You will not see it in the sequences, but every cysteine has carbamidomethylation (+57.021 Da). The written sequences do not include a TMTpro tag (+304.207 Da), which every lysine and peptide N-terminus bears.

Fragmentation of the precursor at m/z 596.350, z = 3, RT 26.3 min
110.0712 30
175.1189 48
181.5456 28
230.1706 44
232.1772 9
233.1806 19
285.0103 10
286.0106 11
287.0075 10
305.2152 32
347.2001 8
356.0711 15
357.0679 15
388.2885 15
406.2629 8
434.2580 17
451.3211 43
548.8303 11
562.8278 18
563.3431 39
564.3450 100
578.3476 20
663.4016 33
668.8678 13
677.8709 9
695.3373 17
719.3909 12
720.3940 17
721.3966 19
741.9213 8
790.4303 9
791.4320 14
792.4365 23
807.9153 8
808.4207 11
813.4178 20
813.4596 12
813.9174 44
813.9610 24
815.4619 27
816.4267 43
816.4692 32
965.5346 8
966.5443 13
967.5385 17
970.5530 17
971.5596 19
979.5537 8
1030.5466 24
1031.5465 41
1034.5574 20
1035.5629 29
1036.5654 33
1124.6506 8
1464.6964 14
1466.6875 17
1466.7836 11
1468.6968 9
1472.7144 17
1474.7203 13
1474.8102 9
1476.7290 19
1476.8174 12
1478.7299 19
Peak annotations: 305.2152 -> whole tag | 451.3211 -> y1 | 562.8278 -> b4++ | 663.4016 -> y3 | 668.8678 -> b6++ | 1124.6506 -> b4
Proposed peptide: KEEEPDK, probability 90%
Mods: only the fixed ones
Chemical formula: C60[13C]21H134N12[15N]6O25
Calculated monoisotopic mass: 1786.0294 Da
Observed mass: 1786.028 Da
Order not shown by the fragments: K1-E4, P5-D6

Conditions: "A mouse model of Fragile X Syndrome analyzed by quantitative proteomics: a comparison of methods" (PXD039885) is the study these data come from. The biological material was derived from Mus musculus. The study compares seven quantitative proteomics strategies (label-free DDA, BoxCar, DIA, and several TMTpro methods including MS2, SPS-MS3, real-time search and complementary ion quantification) on cerebellum from wild type and Fmr1 knockout mice, a model of Fragile X Syndrome. Four biological replicates per genotype, each pooled from three mice, were prepared. In TMT runs all samples of both genotypes are multiplexed in one run. Sample conditions: material: cerebellum; tmt mix: wild type and Fmr1 knockout. Protease for the digest: trypsin. Instrument: Orbitrap Eclipse; fragmentation: HCD.